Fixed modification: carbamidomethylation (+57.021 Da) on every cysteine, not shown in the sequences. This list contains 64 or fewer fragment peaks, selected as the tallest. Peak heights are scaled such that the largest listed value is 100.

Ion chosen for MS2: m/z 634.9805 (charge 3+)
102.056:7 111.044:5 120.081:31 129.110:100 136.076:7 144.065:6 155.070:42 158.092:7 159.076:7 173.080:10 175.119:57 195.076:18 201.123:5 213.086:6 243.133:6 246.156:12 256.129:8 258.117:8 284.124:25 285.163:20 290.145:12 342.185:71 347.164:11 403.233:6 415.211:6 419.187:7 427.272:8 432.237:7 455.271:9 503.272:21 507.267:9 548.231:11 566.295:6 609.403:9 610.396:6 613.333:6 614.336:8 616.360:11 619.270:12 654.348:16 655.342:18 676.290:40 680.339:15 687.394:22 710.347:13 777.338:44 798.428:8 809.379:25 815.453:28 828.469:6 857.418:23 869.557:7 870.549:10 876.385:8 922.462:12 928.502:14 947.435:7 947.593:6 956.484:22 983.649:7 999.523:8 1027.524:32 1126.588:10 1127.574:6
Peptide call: [-17.0265]-QEALREFVAVTGAEEDR (confidence 99%)
Modified residues: cyclisation to pyroglutamate on the N-terminus
Elemental formula: C81H127N23O30
Theoretical neutral mass: 1901.9119 Da
Precursor mass error: +4.1 ppm
Backbone bonds with an ion: 11 of 16
Protein match: NSFL1 cofactor p47 (NSFL1C, Q9UNZ2)
Residues: 6-22
Organism: Homo sapiens
Observed mass: 1901.920 Da
Peak labels:
  102.056 imm E
  120.081 imm F
  158.092 y1-17
  175.119 y1
  213.086 a2
  284.124 a3
  290.145 y2
  347.164 b6-17(2+)
  419.187 y3
  548.231 y4
  619.270 y5
  676.290 y6
  710.347 b6
  777.338 y7
  857.418 b7
  947.435 y9
  956.484 b8
  999.523 a9
  1027.524 b9
  1126.588 b10

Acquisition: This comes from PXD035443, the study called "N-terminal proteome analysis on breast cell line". The sample was obtained from Homo sapiens. The study profiles protein N-termini (N-terminome) to find substrates affected by ATE1 (arginyltransferase) knockdown in breast cells. An immortalized breast epithelial cell line (HMEC) and a breast cancer cell line (T47D) were used, and N-terminal peptides were enriched and fractionated before LC-MS/MS. Sample conditions: material: cells; extract: N-terminal peptide enrichment; fraction: high-pH reversed-phase fraction 04. Digestion of the proteins employed trypsin. Tandem mass spectra were obtained on Q Exactive by means of HCD fragmentation.